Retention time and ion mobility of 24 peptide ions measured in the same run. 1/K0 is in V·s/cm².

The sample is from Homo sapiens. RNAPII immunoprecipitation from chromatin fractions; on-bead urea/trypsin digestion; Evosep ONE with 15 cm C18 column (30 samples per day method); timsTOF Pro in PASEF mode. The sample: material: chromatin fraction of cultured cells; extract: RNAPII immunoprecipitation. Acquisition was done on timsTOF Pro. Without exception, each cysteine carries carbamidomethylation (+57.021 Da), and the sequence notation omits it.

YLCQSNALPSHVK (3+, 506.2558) RT 14.3 min; 1/K0 = 0.806
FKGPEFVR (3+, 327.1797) RT 16.5 min; 1/K0 = 0.693
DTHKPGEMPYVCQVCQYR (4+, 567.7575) RT 20.2 min; 1/K0 = 0.845
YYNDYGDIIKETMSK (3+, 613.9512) RT 29.5 min; 1/K0 = 0.871
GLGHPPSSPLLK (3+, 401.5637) RT 17.7 min; 1/K0 = 0.711
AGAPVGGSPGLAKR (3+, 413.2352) RT 10.3 min; 1/K0 = 0.778
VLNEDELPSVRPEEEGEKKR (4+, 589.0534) RT 16.2 min; 1/K0 = 0.862
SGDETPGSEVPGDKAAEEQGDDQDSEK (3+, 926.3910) RT 11.8 min; 1/K0 = 0.928
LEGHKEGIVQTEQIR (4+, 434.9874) RT 12.0 min; 1/K0 = 0.779
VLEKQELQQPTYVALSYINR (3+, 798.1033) RT 31.4 min; 1/K0 = 0.932
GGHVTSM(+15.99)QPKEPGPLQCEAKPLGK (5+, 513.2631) RT 13.0 min; 1/K0 = 0.847
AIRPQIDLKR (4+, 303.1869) RT 14.0 min; 1/K0 = 0.672
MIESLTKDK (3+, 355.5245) RT 11.6 min; 1/K0 = 0.740
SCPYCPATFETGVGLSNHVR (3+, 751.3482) RT 25.1 min; 1/K0 = 0.973
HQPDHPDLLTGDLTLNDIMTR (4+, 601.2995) RT 33.5 min; 1/K0 = 0.886
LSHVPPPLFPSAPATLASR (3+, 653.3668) RT 29.7 min; 1/K0 = 0.835
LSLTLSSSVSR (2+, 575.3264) RT 24.4 min; 1/K0 = 0.900
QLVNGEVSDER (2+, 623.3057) RT 12.8 min; 1/K0 = 0.891
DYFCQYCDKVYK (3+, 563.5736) RT 20.9 min; 1/K0 = 0.815
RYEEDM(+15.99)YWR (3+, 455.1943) RT 15.7 min; 1/K0 = 0.760
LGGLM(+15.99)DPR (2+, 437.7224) RT 14.0 min; 1/K0 = 0.794
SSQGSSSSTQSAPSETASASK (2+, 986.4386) RT 6.7 min; 1/K0 = 1.033
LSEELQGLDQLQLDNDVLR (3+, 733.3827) RT 37.2 min; 1/K0 = 0.913
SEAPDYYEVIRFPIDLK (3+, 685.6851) RT 38.4 min; 1/K0 = 0.917